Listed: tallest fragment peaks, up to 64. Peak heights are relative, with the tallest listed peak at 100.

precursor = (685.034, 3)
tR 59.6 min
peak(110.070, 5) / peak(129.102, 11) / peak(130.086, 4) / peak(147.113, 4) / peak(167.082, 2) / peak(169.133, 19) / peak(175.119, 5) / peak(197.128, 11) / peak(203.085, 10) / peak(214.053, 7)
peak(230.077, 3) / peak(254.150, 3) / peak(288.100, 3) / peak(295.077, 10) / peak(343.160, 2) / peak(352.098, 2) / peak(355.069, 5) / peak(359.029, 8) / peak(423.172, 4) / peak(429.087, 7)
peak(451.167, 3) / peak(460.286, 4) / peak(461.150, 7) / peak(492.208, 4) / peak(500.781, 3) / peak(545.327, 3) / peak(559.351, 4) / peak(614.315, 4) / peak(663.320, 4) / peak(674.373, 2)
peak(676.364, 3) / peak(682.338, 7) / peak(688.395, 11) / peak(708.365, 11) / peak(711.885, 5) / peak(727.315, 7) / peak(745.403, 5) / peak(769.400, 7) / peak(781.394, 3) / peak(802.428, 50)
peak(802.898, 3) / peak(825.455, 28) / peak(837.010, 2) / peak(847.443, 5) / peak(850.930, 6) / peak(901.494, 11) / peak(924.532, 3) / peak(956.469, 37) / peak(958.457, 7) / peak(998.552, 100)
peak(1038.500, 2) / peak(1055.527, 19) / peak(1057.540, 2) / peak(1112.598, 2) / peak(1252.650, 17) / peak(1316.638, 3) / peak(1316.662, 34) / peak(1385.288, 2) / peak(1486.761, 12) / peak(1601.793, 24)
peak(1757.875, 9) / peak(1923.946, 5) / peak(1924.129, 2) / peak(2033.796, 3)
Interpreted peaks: y1 at 147.113, y5 at 545.327, y6 at 674.373, y7 at 745.403, y8 at 802.428, y9 at 901.494, y10 at 998.552, b6 at 614.315, b9 at 956.469, b10 at 1055.527, y1-H2O at 129.102, y1-NH3 at 130.086, y14-NH3 2+ at 711.885, b10-NH3 at 1038.500, b16-NH3 2+ at 802.898, int. VP-CO at 169.133, int. VP at 197.128, int. ND at 230.077, int. PVG at 254.150, int. IND at 343.160
Peptide call: KTPASEINDVPVGAEIDVAK - fairly high, 90%
Chemical formula: C89H149N23O32
Calculated monoisotopic mass: 2052.0739 Da
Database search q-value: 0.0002
Species: Drosophila melanogaster
Residues whose order the peaks leave open: K1-E6, I7-D9, I16-A19

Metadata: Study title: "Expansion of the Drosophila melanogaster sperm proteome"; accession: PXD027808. The sample was prepared from Drosophila melanogaster. Conditions of this sample: strain: w1118; material: sperm from seminal vesicles; time: 7 days old; medium: cornmeal medium. The digest was prepared with trypsin. Spectra from Q Exactive.